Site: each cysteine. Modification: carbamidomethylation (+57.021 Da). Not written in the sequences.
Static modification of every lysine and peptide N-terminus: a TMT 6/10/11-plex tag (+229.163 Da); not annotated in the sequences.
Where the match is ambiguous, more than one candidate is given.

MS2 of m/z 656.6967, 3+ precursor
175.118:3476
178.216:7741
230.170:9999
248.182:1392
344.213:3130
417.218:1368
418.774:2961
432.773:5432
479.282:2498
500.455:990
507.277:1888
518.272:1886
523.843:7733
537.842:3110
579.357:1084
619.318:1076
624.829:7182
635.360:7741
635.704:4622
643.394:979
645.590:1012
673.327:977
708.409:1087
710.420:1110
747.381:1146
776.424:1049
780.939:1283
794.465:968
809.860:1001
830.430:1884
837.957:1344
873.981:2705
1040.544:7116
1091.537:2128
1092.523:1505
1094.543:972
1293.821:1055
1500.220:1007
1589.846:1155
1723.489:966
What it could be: {"NYKPIM[Oxidation]QTTGNAR": "near certain, 99%"}
Modifications: oxidation on M6 | Mass error: +0.9 ppm | Bonds covered: 9 of 12 | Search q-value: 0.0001 | Source protein: Neutral cholesterol ester hydrolase 1 (Nceh1, Q8BLF1) | Residues: 299-311 | Species: Mus musculus | Observed mass: 1967.068 Da | Order not fixed by the main ion series: P4-I5, G10-A12
Assigned peaks:
* 175.118 = y1
* 230.170 = intact tag
* 344.213 = b1
* 417.218 = y4
* 432.773 = b3^2
* 479.282 = a2
* 507.277 = b2
* 518.272 = y5
* 537.842 = b5^2
* 619.318 = y6
* 747.381 = y7
* 776.424 = b9^2

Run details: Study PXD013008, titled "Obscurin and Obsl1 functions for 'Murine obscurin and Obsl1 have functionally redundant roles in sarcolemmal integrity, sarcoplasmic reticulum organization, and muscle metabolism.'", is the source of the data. The biological material was derived from Mus musculus. Sample details: run type: fraction series; material: soleus muscle. Protease used: trypsin. Setup: LTQ Orbitrap Elite, HCD.